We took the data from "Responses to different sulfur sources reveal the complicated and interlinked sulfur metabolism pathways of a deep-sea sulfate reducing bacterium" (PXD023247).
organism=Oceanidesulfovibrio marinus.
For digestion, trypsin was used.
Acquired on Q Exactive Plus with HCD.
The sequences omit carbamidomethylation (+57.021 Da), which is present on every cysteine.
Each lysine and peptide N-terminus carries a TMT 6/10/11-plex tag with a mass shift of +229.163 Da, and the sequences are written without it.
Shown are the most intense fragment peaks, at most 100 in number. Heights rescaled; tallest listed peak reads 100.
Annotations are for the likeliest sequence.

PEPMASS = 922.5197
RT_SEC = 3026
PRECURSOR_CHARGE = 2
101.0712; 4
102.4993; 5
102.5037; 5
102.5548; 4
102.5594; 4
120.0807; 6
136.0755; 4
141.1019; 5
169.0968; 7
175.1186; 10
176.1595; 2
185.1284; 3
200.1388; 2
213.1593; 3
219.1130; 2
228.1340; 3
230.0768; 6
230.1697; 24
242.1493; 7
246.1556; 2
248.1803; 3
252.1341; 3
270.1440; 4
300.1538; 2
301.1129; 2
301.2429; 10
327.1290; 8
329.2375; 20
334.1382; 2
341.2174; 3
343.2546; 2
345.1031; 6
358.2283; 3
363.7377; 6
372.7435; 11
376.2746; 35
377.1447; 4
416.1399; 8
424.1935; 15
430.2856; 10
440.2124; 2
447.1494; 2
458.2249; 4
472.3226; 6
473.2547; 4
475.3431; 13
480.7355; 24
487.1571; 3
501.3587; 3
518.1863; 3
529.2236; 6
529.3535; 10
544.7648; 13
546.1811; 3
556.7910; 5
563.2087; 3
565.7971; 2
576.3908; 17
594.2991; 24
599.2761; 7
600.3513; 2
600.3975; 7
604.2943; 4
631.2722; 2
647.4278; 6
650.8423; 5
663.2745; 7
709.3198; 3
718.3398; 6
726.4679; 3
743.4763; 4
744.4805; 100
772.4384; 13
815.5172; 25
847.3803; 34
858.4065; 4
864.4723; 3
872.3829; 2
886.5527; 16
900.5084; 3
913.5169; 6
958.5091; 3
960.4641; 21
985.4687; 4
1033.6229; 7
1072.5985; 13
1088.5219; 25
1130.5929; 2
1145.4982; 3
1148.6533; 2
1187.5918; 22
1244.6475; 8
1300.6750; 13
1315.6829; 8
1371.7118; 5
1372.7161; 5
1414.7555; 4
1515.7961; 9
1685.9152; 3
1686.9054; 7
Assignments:
230.1697 cleaved tag
329.2375 b1
772.4384 b6
1072.5985 y10
529.3535 b3
175.1186 y1
430.2856 b2
301.2429 a1
1515.7961 y15
1315.6829 y13
1244.6475 y12
600.3975 b4
913.5169 parent-H2O++
472.3226 y4
1372.7161 b12
1414.7555 y14
958.5091 b8
501.3587 a3
1130.5929 b10
246.1556 y2
First choice: VTVAGDGETALELLAR, very high, 99%
Modifications: only the fixed ones
Formula: C77[13C]4H139N20[15N]O27
Error: -0.3 ppm
Cleavages seen: 10 of 15
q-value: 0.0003
Neutral mass: 1843.025 Da
Order taken from the database: G5-D6, G7-E8, T9-A10, L11-E12